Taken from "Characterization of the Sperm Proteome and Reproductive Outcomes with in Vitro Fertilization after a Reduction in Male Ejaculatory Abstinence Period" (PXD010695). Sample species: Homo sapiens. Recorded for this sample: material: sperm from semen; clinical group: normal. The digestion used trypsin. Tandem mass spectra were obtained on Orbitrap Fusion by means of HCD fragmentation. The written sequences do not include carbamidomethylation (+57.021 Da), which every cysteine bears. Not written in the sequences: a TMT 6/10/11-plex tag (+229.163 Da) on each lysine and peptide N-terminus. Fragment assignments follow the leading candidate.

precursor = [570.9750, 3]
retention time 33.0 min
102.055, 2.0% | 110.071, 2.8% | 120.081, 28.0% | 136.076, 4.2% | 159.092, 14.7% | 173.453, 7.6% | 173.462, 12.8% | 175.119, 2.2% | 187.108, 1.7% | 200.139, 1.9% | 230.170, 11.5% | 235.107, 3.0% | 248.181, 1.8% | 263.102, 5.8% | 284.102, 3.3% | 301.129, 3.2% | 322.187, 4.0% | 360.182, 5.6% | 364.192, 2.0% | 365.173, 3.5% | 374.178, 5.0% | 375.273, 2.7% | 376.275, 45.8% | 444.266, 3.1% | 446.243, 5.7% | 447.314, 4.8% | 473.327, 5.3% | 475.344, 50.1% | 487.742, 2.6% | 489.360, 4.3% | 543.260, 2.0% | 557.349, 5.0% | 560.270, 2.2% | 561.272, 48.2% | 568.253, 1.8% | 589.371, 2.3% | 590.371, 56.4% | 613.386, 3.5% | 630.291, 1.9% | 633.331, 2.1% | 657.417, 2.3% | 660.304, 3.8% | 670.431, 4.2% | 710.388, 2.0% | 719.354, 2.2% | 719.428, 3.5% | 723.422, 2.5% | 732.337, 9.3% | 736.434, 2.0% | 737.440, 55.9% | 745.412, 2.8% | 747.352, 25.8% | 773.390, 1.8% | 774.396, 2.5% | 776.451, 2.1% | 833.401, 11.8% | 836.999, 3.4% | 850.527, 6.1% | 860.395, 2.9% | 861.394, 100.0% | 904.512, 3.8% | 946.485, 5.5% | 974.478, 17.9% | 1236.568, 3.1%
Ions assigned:
* 861.394 = b_5
* 590.371 = y_3
* 737.440 = y_4
* 475.344 = y_2
* 561.272 = b_3
* 376.275 = y_1
* 120.081 = immonium F
* 747.352 = b_4
* 974.478 = b_6
* 159.092 = immonium W
* 833.401 = a_5
* 230.170 = intact tag
* 850.527 = y_5
* 263.102 = internal-FD
* 446.243 = b_2
* 946.485 = a_6
* 719.428 = y_4-H2O
* 301.129 = internal-WN
* 1236.568 = b_8
* 235.107 = internal-FD-CO
* 719.354 = a_4
* 543.260 = b_3-H2O
* 102.055 = immonium E
Call: SEDWNIFDVK
Certainty: secure, 99%
Mods: only the fixed ones; Elemental formula: C73[13C]8H121N15[15N]2O23; Monoisotopic mass: 1709.9030 Da; Precursor error: +0.1 ppm; Explained intensity: 78%; Bonds covered: 8 of 9; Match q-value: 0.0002; Protein match: Ciliary-associated calcium-binding coiled-coil protein 1 (CABCOCO1, Q8IVU9); Protein's organism: Homo sapiens; Measured neutral mass: 1709.903 Da